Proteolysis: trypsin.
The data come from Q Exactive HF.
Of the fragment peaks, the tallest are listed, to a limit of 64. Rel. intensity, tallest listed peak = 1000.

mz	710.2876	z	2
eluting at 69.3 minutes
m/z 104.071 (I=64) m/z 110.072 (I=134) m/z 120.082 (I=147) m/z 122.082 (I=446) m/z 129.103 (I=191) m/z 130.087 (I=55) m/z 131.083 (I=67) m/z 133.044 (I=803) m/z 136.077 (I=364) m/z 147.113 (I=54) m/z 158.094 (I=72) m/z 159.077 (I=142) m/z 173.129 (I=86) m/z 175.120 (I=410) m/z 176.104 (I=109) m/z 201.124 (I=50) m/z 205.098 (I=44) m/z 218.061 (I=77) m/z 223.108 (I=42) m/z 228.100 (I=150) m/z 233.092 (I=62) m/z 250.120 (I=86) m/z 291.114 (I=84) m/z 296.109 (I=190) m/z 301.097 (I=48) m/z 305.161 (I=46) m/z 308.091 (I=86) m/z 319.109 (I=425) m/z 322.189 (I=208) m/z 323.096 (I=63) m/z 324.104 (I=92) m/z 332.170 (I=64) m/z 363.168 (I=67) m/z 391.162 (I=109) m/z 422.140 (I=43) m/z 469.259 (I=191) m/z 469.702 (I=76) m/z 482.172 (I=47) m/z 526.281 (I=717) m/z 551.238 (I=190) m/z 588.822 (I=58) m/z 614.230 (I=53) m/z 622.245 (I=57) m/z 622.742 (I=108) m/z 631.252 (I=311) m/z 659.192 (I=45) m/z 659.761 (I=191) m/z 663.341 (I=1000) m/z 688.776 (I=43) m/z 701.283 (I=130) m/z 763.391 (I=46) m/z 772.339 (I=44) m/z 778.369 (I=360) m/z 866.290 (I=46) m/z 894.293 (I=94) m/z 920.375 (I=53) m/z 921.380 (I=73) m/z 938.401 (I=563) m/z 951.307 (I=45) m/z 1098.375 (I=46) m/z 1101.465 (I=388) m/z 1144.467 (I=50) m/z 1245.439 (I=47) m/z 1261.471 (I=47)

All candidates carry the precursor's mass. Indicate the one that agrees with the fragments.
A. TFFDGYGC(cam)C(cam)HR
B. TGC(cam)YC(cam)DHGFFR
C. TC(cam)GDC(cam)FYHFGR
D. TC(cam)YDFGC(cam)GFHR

Choose B, TGC(cam)YC(cam)DHGFFR.

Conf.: 99%
Fragment assignments: 110.072 immonium H; 120.082 immonium F; 131.083 a2; 133.044 immonium C(cam); 136.077 immonium Y; 158.094 y1-NH3; 159.077 b2; 175.120 y1; 205.098 internal-GF; 218.061 internal-GC(cam); 291.114 a3; 296.109 internal-C(cam)Y-CO; 301.097 b3-H2O; 305.161 y2-NH3; 319.109 b3; 322.189 y2; 324.104 internal-C(cam)Y; 332.170 y5²⁺; 469.259 y3; 469.702 y7²⁺; 482.172 b4; 526.281 y4; 551.238 y8²⁺; 614.230 b10-H2O²⁺; 622.245 y9-H2O²⁺; 622.742 y9-NH3²⁺; 631.252 y9²⁺; 659.761 y10²⁺; 663.341 y5; 701.283 prec-H2O²⁺; 778.369 y6; 894.293 b7; 921.380 y7-NH3; 938.401 y7; 951.307 b8; 1098.375 b9; 1101.465 y8